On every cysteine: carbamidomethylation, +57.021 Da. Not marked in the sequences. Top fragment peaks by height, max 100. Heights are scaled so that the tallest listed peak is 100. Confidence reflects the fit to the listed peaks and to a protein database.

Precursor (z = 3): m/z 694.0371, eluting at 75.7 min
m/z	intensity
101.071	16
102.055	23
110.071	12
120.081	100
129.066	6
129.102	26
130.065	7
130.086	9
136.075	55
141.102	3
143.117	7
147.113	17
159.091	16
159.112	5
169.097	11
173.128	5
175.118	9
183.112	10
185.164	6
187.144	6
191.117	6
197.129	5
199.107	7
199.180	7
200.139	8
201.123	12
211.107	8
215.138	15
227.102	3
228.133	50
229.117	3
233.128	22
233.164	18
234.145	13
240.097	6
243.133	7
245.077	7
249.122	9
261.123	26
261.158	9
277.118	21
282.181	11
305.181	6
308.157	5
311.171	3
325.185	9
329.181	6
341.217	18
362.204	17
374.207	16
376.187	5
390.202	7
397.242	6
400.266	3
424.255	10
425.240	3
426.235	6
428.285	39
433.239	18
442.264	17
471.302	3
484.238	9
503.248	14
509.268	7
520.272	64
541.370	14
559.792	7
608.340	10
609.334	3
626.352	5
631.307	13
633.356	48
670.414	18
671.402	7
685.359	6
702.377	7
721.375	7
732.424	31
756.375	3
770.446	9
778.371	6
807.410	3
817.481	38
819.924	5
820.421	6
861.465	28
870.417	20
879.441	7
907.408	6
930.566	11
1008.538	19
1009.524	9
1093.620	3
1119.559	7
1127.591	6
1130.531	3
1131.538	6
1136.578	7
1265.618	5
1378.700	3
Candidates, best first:
1. LNLTPYLEQFEVISAGASK, probability 0.99
PTMs: none; Formula: C95H150N22O30; Intensity explained: 67%; Cleavages seen: 14 of 18; From protein: Dynein axonemal heavy chain 12 (DNAH12, Q6ZR08); Species: Homo sapiens
Ions assigned: 147.113 is y1; 234.145 is y2; 305.181 is y3; 362.204 is y4; 433.239 is y5; 520.272 is y6; 633.356 is y7; 732.424 is y8; 861.465 is y9; 1008.538 is y10; 819.924 is y15++; 228.133 is b2; 341.217 is b3; 442.264 is b4; 702.377 is b6; 129.102 is y1-H2O; 130.086 is y1-NH3; 503.248 is y6-NH3; 1119.559 is y11-NH3; 559.792 is y11-H2O++; 211.107 is b2-NH3; 424.255 is b4-H2O; 425.240 is b4-NH3; 685.359 is b6-NH3; 200.139 is a2; 129.066 is AG internal; 173.128 is IS-CO internal; 183.112 is IS-H2O internal; 187.144 is LT-CO internal; 197.129 is LT-H2O internal; 199.107 is TP internal; 201.123 is IS internal; 215.138 is LT internal; 229.117 is EV internal; 233.128 is PY-CO internal; 243.133 is LE internal; 249.122 is FE-CO internal; 261.123 is PY internal; 277.118 is FE internal; 311.171 is NLT-H2O internal; 329.181 is NLT internal; 374.207 is PYL internal; 376.187 is FEV internal; 426.235 is NLTP internal; 631.307 is PYLEQ internal; 778.371 is PYLEQF internal; 101.071 is imm(Q); 102.055 is imm(E); 120.081 is imm(F); 136.075 is imm(Y); 820.421 is y15++ 13C

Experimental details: Sample origin: Homo sapiens. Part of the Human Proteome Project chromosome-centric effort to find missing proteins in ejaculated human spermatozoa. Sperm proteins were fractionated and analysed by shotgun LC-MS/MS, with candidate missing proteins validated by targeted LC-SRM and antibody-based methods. Experimental condition: material: ejaculated spermatozoa. Digestion: trypsin. The spectra were recorded with HCD fragmentation.